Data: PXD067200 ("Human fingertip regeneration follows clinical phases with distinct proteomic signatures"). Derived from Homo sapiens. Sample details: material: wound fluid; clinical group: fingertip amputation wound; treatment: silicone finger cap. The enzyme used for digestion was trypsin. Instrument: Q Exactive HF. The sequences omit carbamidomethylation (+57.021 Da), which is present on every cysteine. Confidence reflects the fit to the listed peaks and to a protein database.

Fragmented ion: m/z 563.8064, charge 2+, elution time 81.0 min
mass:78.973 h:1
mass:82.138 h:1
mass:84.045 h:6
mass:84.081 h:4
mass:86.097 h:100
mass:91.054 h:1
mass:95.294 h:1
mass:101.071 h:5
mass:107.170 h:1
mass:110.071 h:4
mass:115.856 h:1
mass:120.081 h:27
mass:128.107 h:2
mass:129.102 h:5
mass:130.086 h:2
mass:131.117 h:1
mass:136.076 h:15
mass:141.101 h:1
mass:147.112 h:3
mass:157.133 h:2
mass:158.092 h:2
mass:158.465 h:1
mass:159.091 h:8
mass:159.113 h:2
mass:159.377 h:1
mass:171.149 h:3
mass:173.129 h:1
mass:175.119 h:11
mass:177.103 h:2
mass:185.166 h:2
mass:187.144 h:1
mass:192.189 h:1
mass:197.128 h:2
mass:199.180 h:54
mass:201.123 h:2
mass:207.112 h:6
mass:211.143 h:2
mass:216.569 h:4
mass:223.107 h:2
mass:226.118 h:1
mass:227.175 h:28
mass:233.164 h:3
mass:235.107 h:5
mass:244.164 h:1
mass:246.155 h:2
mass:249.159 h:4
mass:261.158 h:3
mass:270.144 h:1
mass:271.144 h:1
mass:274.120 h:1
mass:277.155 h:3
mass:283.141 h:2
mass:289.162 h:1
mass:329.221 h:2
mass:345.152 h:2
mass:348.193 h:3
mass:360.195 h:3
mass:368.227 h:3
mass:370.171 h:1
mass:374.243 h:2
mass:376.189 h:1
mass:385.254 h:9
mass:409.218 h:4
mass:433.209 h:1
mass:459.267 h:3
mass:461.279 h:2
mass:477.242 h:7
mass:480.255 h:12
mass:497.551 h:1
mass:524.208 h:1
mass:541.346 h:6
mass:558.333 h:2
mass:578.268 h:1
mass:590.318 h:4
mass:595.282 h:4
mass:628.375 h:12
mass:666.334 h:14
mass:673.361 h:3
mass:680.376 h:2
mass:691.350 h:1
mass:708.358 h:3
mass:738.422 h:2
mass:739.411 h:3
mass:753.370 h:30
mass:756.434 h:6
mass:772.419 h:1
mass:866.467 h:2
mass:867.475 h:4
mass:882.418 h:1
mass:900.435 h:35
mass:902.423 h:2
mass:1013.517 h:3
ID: LLFSEMKMK
Estimated confidence: 99%
Mods: none | Molecular formula: C51H87N11O13S2 | Monoisotopic mass: 1125.5926 Da | Explained intensity: 62% | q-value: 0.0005 | Source protein: Testis-expressed protein 46 (TEX46, H3BTG2) | Position in protein: 62-70 | Organism: Homo sapiens | Order not fixed by the main ion series: M6-M8
Fragment matches:
* 84.045 = immonium E-H2O
* 84.081 = immonium K-NH3
* 86.097 = immonium L/I
* 120.081 = immonium F
* 129.102 = y1-H2O
* 130.086 = y1-NH3
* 147.112 = y1
* 199.180 = a2
* 207.112 = FS-CO internal
* 227.175 = b2
* 233.164 = LF-CO internal
* 235.107 = FS internal
* 261.158 = LF internal
* 348.193 = LFS internal
* 374.243 = b3
* 461.279 = b4
* 590.318 = b5
* 666.334 = y5
* 753.370 = y6
* 882.418 = y7-H2O
* 900.435 = y7
* 1013.517 = y8